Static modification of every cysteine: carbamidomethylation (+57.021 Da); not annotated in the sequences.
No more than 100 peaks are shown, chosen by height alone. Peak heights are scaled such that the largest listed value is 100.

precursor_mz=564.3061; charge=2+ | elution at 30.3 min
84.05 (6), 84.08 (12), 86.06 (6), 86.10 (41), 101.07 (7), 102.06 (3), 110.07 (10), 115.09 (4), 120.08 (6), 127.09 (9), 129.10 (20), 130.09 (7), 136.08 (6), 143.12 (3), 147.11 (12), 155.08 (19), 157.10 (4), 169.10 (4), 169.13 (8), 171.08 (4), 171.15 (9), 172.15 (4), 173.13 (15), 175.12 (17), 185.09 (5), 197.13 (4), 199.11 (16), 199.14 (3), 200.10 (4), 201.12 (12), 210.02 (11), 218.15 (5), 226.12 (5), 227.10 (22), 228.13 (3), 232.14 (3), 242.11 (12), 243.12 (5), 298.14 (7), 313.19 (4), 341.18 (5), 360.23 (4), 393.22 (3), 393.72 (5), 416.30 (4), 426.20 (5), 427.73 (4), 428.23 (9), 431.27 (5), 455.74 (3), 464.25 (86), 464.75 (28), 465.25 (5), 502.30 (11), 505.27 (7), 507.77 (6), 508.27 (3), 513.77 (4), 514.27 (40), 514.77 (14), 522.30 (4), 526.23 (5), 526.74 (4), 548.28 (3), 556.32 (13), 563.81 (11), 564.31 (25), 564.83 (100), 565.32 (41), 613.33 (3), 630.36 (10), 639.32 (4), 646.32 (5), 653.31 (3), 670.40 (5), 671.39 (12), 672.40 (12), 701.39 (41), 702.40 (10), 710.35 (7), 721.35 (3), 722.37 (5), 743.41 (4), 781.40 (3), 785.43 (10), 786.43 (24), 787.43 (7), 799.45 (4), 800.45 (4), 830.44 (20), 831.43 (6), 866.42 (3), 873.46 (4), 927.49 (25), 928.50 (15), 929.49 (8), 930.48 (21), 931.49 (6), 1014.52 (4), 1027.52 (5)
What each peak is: y1+ +K 147.11; y2+ +A 218.15; y4+ +AA 360.23; y6+ +AA 502.30; y7+ +Q 630.36; y8+ +A 701.39; y9+ +E 830.44; y10+ +P 927.49; y10++ 464.25; y11+ +S 1014.52; y11++ 507.77; b2+ +IS 201.12; y1-H2O+ 129.10; y1-NH3+ 130.09; y7-NH3+ 613.33; a2+ 173.13; p++ 564.31; int PEA 298.14; int PEAQ 426.20; immonium E-H2O 84.05; immonium K-NH3 84.08; immonium L/I 86.10; immonium Q 101.07; immonium E 102.06; y10++ iso1 464.75; y10++ iso2 465.25; y11++ iso1 508.27; y8+ iso1 702.40
Candidates, best first:
  ISPEAQAAAAAK (99%)
Modified residues: none | Molecular formula: C48H82N14O17 | Precursor mass error: -0.5 ppm | Protein match: Elastin (ELN, P15502) | Location: 437-448 | Protein's organism: Homo sapiens | Neutral mass: 1126.598 Da

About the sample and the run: The specimen is from Homo sapiens. Recorded for this sample: material: lung tissue; clinical group: lung adenocarcinoma tumor; method: nanoLC-MS/MS, Q Exactive Plus, data-dependent, label-free. The fragments were produced by HCD.